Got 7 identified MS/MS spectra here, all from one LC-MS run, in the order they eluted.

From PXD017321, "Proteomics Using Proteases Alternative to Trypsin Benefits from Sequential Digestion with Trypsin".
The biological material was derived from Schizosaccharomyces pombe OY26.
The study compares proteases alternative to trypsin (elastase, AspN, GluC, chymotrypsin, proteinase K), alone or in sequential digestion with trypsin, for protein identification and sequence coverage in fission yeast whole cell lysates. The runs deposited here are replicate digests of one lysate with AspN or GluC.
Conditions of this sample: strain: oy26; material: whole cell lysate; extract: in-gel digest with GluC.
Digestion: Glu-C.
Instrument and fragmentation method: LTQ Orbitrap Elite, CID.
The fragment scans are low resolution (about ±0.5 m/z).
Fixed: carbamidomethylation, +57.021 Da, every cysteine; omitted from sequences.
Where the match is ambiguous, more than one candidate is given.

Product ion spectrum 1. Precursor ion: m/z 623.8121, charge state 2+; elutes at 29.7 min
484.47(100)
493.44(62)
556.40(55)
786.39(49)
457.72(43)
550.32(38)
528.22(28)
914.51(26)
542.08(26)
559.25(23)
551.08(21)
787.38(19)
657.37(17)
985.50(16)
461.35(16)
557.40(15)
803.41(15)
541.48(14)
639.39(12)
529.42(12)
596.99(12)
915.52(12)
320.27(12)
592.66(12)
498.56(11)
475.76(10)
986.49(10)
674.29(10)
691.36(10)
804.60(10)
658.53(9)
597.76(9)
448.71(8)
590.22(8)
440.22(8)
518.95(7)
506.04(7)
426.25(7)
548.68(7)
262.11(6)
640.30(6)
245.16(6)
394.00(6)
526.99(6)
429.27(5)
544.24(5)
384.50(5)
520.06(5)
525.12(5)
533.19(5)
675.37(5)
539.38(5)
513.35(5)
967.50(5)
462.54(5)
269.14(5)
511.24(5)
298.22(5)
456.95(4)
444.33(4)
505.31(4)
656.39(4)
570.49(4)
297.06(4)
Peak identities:
  262.11 y2 +NE
  461.35 y4 +KA
  590.22 y5 +E
  691.36 y6 +T
  320.27 b2 +RY
  556.40 b4 +HV
  657.37 b5 +T
  786.39 b6 +E
  914.51 b7 +K
  457.72 b7²⁺
  985.50 b8 +A
  493.44 b8²⁺
  550.32 b9²⁺ +N
  245.16 y2-NH3
  444.33 y4-NH3
  674.29 y6-NH3
  440.22 b3-NH3
  539.38 b4-NH3
  639.39 b5-H2O
  967.50 b8-H2O
  429.27 a3
  528.22 a4
  462.54 y4 iso1
  557.40 b4 iso1
  658.53 b5 iso1
  675.37 y6-NH3 iso1
  787.38 b6 iso1
  915.52 b7 iso1
  986.49 b8 iso1
Candidate sequences:
* RYHVTEKANE (confidence 0.99)
Molecular formula: C53H83N17O18
Calculated monoisotopic mass: 1245.6102 Da
Backbone bonds with an ion: 7 of 9
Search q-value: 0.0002

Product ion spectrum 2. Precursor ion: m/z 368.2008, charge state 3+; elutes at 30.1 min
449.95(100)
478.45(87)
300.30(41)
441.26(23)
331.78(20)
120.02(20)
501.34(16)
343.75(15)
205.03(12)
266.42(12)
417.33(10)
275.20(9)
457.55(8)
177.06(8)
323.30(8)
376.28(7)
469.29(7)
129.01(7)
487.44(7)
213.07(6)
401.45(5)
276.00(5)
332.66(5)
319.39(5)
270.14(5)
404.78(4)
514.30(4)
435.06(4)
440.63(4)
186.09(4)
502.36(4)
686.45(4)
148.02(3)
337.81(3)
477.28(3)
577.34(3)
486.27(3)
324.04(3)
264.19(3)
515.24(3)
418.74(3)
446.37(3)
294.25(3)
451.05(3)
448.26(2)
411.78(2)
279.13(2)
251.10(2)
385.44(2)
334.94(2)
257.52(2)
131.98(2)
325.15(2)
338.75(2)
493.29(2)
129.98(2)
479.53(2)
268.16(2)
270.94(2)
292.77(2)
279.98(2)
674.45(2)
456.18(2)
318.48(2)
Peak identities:
  148.02 y1 +E
  501.34 y4 +PKK
  686.45 y6 +GK
  343.75 y6²⁺
  449.95 y8²⁺ +PD
  300.30 y8³⁺
  205.03 b2 +FG
  417.33 b4 +PD
  177.06 a2
  478.45 y9²⁺ or b9²⁺
  120.02 imm. F
  502.36 y4 iso1
Candidate sequences:
* FGPDGKPKKE (confidence 0.99)
Molecular formula: C50H79N13O15
Calculated monoisotopic mass: 1101.5819 Da
Backbone bonds with an ion: 4 of 9
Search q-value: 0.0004

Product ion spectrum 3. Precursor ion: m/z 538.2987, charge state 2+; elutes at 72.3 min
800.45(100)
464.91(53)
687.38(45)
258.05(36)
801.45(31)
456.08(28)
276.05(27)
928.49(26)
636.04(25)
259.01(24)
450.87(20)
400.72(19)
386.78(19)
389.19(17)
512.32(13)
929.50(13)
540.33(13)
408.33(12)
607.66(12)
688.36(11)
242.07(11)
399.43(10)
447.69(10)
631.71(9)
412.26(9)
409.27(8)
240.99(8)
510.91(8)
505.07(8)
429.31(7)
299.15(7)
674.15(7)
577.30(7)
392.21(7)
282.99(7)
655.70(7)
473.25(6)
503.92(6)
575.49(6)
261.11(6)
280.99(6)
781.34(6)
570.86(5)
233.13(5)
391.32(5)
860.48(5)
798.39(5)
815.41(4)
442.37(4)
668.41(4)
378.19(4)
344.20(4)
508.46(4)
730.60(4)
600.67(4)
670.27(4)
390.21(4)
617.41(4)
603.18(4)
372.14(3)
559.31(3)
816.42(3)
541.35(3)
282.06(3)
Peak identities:
  276.05 y2 +QE
  389.19 y3 +I
  299.15 b3 +AAR
  412.26 b4 +L
  540.33 b5 +Q
  687.38 b6 +F
  800.45 b7 +I
  400.72 b7²⁺
  928.49 b8 +Q
  464.91 b8²⁺
  258.05 y2-H2O
  372.14 y3-NH3
  670.27 b6-NH3
  512.32 a5
  390.21 y3 iso1
  541.35 b5 iso1
  688.36 b6 iso1
  801.45 b7 iso1
  929.50 b8 iso1
Candidate sequences:
* AARLQFIQE (confidence 0.99)
Molecular formula: C48H78N14O14
Calculated monoisotopic mass: 1074.5822 Da
Backbone bonds with an ion: 6 of 8
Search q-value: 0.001

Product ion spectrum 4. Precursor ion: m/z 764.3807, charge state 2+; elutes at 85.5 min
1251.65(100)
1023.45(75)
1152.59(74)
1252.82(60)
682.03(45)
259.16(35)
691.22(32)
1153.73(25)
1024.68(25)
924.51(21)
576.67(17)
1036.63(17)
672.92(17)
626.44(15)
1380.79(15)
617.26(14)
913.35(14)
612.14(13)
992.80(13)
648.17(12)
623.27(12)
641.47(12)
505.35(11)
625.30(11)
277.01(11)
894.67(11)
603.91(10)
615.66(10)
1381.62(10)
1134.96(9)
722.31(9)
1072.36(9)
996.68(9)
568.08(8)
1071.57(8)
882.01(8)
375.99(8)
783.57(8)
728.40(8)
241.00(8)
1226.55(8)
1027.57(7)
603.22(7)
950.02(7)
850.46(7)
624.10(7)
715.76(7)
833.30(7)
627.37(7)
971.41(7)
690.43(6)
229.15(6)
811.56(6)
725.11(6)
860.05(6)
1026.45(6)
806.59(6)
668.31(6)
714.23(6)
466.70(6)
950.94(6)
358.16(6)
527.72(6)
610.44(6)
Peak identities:
  277.01 y2 +EE
  375.99 y3 +V
  505.35 y4 +E
  913.35 y8
  1026.45 y9 +L
  1226.55 y11 +SL
  924.51 b9
  1023.45 b10 +V
  1152.59 b11 +E
  1251.65 b12 +V
  626.44 b12²⁺
  1380.79 b13 +E
  691.22 b13²⁺
  259.16 y2-H2O
  358.16 y3-H2O
  682.03 b13-H2O²⁺
  1153.73 b11 iso1
  1252.82 b12 iso1
  1381.62 b13 iso1
Candidate sequences:
* TTVSLLHGDVEVEE (confidence 0.99)
Molecular formula: C65H106N16O26
Calculated monoisotopic mass: 1526.7464 Da
Backbone bonds with an ion: 8 of 13
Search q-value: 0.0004

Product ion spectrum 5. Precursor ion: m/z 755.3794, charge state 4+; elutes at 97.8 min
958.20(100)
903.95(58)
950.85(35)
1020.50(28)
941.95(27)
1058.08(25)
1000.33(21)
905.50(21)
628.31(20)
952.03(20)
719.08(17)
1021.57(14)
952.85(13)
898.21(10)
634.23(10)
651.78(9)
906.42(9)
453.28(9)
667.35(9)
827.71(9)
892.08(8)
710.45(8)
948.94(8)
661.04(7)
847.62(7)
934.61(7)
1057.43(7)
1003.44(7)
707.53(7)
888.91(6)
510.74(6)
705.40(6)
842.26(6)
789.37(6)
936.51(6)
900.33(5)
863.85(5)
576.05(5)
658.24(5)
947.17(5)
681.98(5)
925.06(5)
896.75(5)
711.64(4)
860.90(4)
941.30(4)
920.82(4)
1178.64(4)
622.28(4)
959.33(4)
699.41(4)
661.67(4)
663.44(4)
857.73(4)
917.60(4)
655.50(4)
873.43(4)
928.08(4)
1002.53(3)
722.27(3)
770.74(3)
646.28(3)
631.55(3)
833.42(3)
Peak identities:
  905.50 y7
  453.28 y7²⁺
  1020.50 y8 +D
  847.62 y15²⁺
  646.28 b6
  1178.64 b11
  950.85 b18²⁺
  634.23 b18³⁺
  1000.33 b19²⁺ +V
  667.35 b19³⁺
  827.71 b23³⁺
  903.95 b25³⁺ +NN
  941.95 b18-NH3²⁺ or b18-H2O²⁺
  958.20 y26³⁺ or b26³⁺
  906.42 y7 iso1
  1021.57 y8 iso1
Candidate sequences:
* FANVLTKADAFFSKSGNTVDPLRNNYE (confidence 0.99)
Molecular formula: C135H204N36O43
Calculated monoisotopic mass: 3017.4883 Da
Backbone bonds with an ion: 8 of 26
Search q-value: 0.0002

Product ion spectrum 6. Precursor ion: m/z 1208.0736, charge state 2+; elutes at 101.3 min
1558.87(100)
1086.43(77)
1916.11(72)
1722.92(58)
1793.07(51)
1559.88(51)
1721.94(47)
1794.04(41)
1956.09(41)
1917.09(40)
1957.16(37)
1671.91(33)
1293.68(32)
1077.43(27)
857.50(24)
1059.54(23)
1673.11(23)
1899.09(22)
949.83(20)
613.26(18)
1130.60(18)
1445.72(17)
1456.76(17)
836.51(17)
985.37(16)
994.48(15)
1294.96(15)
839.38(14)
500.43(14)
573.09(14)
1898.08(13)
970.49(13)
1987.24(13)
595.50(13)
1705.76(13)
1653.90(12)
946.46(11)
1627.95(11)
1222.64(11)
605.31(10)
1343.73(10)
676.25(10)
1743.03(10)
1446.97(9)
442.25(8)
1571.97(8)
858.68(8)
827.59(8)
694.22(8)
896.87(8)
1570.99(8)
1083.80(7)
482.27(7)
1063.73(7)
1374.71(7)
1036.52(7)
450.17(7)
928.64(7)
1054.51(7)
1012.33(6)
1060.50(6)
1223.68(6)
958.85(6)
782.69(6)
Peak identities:
  857.50 y7
  970.49 y8 +I
  1343.73 y12
  1705.76 y15 +CSD
  1916.11 y17 +PL
  958.85 y17²⁺
  500.43 b5
  1374.71 b13
  1445.72 b14 +A
  1558.87 b15 +I
  1721.94 b16 +Y
  1793.07 b17 +A
  1956.09 b18 +Y
  1086.43 b20²⁺ +NT
  442.25 y4-H2O
  605.31 y5-H2O
  839.38 y7-H2O
  482.27 b5-H2O
  1054.51 b10-H2O
  858.68 y7 iso1
  1559.88 b15 iso1
  1722.92 b16 iso1
  1794.04 b17 iso1
  1917.09 y17 iso1
  1957.16 b18 iso1
Candidate sequences:
* TDVLAPLCSDSSKAIYAYNTPE (confidence 0.99)
Molecular formula: C105H163N25O38S
Calculated monoisotopic mass: 2414.1312 Da
Backbone bonds with an ion: 10 of 21
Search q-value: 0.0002

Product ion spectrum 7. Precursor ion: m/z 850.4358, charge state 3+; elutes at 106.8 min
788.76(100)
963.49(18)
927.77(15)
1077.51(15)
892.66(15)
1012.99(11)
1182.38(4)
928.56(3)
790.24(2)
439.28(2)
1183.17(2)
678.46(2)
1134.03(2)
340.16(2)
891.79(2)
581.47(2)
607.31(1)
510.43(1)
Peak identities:
  927.77 y16²⁺
  1012.99 y18²⁺ +VA
  1077.51 y19²⁺ +E
  1182.38 y21²⁺ +PL
  788.76 y21³⁺
Candidate sequences:
* SVPLEVAAPIMCAGITCYRALKE (confidence 0.90)
Molecular formula: C111H185N29O33S3
Calculated monoisotopic mass: 2548.2852 Da
Backbone bonds with an ion: 4 of 22
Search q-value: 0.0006